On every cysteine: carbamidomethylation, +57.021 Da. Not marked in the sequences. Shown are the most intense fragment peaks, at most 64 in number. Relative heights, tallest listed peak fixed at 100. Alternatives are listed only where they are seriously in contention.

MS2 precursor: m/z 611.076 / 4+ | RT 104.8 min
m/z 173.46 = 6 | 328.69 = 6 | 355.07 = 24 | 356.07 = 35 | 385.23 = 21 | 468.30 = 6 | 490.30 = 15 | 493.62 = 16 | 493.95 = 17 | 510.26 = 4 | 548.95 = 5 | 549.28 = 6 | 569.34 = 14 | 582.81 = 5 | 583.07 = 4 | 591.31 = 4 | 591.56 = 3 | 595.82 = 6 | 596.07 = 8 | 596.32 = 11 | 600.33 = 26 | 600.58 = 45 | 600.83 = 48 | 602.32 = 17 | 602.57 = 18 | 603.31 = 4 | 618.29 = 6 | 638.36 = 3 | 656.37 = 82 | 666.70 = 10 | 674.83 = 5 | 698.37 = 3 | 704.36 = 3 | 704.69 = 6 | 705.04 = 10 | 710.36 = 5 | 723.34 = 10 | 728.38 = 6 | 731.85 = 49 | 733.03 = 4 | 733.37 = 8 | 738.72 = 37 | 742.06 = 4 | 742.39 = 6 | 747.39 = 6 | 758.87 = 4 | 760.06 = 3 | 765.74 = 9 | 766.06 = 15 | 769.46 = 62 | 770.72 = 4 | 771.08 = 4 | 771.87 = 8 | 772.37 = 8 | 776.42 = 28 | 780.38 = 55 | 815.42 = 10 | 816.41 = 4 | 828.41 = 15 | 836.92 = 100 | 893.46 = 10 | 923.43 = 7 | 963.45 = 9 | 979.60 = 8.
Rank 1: (+43.01)-ALTDYRAELRDDPIISTHLAK (confidence 0.65) / anything else (confidence 0.35)
Assignments:
- y6++, 328.69
- y7++, 385.23
- y4, 468.30
- y9++, 490.30
- y13+++, 493.62
- y13+++ isotope, 493.95
- y5, 569.34
- y11-H2O++, 596.32
- y6-H2O, 638.36
- y6, 656.37
- y17+++, 666.70
- b18+++, 704.36
- b18+++ isotope, 704.69
- y18+++, 705.04
- b12-NH3++, 723.34
- b12++, 731.85
- y19+++, 738.72
- b20+++, 765.74
- b20+++ isotope, 766.06
- y7, 769.46
- b13-NH3++, 771.87
- b13-NH3++ isotope, 772.37
- y20+++, 776.42
- b13++, 780.38
- b14-NH3++, 828.41
- b14++, 836.92
- b15++, 893.46
- b8, 963.45
- y9, 979.60

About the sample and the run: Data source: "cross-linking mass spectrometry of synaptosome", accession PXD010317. The sample analysed here came from Mus musculus. Experimental condition: run type: fraction series; strain: C57BL/6; material: cerebellum; extract: synaptosome fraction; treatment: DSSO cross-linking; fraction: SCX fraction 17. Cleavage enzyme: trypsin. The mass spectrometer used was LTQ Orbitrap Elite, with CID as the fragmentation method.